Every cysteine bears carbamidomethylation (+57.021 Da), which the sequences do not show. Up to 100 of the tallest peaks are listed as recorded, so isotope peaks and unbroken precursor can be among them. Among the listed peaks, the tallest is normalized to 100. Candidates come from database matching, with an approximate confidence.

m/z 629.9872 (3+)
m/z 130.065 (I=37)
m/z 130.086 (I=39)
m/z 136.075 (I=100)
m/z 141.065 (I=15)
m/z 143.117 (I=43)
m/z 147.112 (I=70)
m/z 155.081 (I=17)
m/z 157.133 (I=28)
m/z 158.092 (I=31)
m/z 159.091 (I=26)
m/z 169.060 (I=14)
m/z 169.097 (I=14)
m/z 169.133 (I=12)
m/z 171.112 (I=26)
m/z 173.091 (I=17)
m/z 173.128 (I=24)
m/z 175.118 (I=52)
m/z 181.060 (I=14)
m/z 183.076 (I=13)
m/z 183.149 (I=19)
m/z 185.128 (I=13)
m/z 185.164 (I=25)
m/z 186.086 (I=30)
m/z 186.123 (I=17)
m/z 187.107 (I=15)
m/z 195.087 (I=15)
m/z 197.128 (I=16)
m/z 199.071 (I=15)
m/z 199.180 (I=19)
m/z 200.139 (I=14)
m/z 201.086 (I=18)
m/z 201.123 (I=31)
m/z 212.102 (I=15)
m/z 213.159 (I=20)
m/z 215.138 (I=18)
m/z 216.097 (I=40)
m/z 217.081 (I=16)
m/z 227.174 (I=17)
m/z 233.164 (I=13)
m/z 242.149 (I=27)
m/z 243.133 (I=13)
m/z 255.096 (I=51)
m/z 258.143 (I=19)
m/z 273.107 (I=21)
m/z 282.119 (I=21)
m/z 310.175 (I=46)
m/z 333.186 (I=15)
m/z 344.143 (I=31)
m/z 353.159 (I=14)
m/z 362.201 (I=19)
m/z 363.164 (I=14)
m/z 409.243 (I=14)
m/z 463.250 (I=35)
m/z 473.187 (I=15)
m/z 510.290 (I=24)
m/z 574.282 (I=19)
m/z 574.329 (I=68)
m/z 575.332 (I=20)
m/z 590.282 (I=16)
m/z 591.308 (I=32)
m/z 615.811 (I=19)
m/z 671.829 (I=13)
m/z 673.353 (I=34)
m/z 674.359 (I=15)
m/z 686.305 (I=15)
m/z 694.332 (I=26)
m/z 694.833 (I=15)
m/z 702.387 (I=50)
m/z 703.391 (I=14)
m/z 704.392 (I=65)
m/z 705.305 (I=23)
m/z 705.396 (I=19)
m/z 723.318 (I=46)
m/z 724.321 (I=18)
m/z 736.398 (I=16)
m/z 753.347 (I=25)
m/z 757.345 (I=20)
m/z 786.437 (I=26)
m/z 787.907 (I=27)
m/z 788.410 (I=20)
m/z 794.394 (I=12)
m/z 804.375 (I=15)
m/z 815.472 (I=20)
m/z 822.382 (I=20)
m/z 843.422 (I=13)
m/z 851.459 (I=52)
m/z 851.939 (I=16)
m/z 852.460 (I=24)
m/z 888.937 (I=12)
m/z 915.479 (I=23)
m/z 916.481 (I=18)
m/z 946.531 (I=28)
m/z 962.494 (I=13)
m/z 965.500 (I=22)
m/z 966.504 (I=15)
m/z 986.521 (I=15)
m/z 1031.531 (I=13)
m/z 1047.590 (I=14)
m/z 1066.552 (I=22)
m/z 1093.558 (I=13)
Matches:
- GHSPWTGVSQFLQTSQK (0.90)
Calculated mass: 1886.9275 Da
Mass error: +6.5 ppm
Intensity explained: 28%
Backbone bonds with an ion: 10 of 16
Protein's organism: Sparus aurata
Measured neutral mass: 1886.940 Da
Identified fragments:
130.086  y1-NH3
147.112  y1
159.091  Imm-W
173.091  y3-NH3++
195.087  b2
258.143  y2-NH3
282.119  b3
353.159  b7-H2O++
362.201  y3
363.164  internal SQF
463.250  y4
574.282  y5-NH3
591.308  y5
704.392  y6
705.305  b7-H2O
705.396  y6 isotope
723.318  b7
724.321  b7 isotope
794.394  a8
804.375  b8-H2O
822.382  b8
851.459  y7
852.460  y7 isotope
962.494  y8-NH3
1066.552  y9

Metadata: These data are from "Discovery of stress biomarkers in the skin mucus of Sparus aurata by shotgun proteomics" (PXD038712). This one is from Sparus aurata. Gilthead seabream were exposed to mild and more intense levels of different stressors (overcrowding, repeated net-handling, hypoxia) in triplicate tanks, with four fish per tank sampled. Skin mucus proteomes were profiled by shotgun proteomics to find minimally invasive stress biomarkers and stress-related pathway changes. For digestion, trypsin was used. Spectrometer: Q Exactive.